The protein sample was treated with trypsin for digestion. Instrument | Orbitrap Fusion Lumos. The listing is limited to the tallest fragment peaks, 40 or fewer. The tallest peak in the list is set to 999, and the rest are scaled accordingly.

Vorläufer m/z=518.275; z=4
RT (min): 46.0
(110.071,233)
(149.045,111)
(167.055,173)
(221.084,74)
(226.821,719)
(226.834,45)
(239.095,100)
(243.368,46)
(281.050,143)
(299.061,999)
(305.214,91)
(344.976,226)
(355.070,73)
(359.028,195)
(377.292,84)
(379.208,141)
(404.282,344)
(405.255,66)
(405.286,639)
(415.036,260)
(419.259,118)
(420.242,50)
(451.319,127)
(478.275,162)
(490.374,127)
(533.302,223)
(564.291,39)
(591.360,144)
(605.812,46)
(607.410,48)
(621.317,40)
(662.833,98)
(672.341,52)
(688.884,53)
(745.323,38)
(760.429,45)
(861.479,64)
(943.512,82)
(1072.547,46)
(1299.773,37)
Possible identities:
  (+304.21)-NNINTHEGGTHLVGFR (99%)
Modified residues: a TMTpro tag on the N-terminus
Calculated mass: 2069.0727 Da
Share of listed intensity explained: 24%
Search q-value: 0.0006
Source protein: DNA gyrase subunit B (gyrB, Q6MRR8)
Protein's organism: Bdellovibrio bacteriovorus
Observed mass: 2069.071 Da
Residues whose order the peaks leave open: I3-N4, T10-H11, G14-R16
Assigned peaks:
110.071	imm. H
305.214	intact tag
379.208	y3
419.259	b1
478.275	y4
533.302	b2
564.291	b7++
591.360	y5
621.317	b9++
662.833	b10-H2O++
760.429	b4
861.479	b5
943.512	y9
1072.547	y10